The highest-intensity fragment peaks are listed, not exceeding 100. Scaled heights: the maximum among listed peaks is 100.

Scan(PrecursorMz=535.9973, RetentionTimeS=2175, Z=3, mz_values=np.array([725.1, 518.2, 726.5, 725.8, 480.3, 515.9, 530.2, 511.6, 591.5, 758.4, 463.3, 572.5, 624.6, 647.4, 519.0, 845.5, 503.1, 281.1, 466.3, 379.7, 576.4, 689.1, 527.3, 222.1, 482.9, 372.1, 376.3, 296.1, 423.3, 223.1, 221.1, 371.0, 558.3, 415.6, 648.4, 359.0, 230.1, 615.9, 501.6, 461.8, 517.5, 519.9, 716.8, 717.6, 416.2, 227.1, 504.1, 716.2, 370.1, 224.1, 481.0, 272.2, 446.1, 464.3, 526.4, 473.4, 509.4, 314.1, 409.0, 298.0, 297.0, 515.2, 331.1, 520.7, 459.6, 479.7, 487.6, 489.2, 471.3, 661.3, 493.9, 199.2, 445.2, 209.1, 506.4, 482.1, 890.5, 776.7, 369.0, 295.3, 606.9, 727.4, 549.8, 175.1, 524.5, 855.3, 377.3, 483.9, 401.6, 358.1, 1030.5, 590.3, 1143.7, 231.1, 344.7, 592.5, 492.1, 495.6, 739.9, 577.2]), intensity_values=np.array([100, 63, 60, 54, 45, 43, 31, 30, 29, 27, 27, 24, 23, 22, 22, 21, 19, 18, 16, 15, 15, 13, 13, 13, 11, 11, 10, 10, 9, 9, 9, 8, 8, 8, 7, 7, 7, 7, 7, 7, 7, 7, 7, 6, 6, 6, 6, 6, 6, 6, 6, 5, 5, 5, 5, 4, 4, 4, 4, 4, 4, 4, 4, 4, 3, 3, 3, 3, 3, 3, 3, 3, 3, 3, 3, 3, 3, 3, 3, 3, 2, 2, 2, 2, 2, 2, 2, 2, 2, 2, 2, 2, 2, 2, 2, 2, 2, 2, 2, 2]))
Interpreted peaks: 376.3 y1+; 377.3 y1+ 13C; 379.7 y5-H2O++; 463.3 y2+; 464.3 y2+ 13C; 480.3 b4++; 515.9 b5++; 530.2 precursor-H2O+++; 558.3 y3-H2O+; 572.5 b6++; 576.4 y3+; 577.2 y3+ 13C; 624.6 y7++; 647.4 y4+; 648.4 y4+ 13C; 890.5 y6+; 1030.5 b5+; 1143.7 b6+
Leading candidate: (+229.16)-EK(+229.16)NEAISK(+229.16)
Reliability: high, 99%
Next best: none close
Modified residues: a TMT 6/10/11-plex tag on the N-terminus, a TMT 6/10/11-plex tag on K2 and a TMT 6/10/11-plex tag on K8
Calculated monoisotopic mass: 1604.9706 Da
Error: -0.3 ppm
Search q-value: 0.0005
Organism: Homo sapiens

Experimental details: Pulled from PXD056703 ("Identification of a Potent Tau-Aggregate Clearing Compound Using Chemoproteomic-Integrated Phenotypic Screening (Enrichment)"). The sample was prepared from Homo sapiens. The peptides come from proteins digested with trypsin. MS2 spectra: CID, acquired on Orbitrap Fusion Lumos. Fragment masses are of low resolution, good to about 0.5 m/z.